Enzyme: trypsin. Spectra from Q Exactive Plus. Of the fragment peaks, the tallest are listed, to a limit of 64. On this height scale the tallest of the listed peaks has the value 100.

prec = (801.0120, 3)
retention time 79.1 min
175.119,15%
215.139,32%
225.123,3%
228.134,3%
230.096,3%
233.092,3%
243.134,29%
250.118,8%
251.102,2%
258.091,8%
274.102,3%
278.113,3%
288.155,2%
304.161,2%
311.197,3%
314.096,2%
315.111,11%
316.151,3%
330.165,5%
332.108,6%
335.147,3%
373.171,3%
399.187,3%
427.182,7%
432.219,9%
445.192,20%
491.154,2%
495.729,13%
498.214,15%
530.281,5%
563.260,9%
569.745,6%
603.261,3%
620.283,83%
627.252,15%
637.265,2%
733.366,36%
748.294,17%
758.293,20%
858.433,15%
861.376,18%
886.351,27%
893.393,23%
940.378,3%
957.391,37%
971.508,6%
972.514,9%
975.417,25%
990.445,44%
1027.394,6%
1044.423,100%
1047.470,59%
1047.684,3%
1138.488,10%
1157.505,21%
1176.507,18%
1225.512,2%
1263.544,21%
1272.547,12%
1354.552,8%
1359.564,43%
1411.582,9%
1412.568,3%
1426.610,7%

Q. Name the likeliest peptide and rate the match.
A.
#1 KEDSC[Carbamidomethyl]QLNYSEGPC[Carbamidomethyl]LGMQER, confident

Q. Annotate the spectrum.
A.
ion	m/z
y_1	175.119
y_2	304.161
y_3	432.219
y_4	563.260
y_5	620.283
y_6	733.366
y_7	893.393
y_8	990.445
y_8++	495.729
y_9	1047.470
y_10	1176.507
y_11	1263.544
y_12	1426.610
b_3	373.171
b_6	748.294
b_7	861.376
b_8	975.417
b_9	1138.488
b_9++	569.745
b_10	1225.512
b_11	1354.552
b_12	1411.582
y_5-NH3	603.261
int LN	228.134
int PC[Carbamidomethyl]-CO	230.096
int YS-H2O	233.092
int NY-CO	250.118
int YS	251.102
int PC[Carbamidomethyl]	258.091
int SEG	274.102
int NY	278.113
int EDS-H2O	314.096
int GPC[Carbamidomethyl]	315.111
int EDS	332.108
int DSC[Carbamidomethyl]Q	491.154
Looks chimeric with: LESDISAQMEYC[Carbamidomethyl]R/2 at m/z 801.35, with b_2 243.134, b_3 330.165, y_2 335.147, b_4 445.192, y_3 498.214, y_4 627.252, y_5 758.293, y_6 886.351, y_7 957.391, y_8 1044.423, y_9 1157.505, y_11 1359.564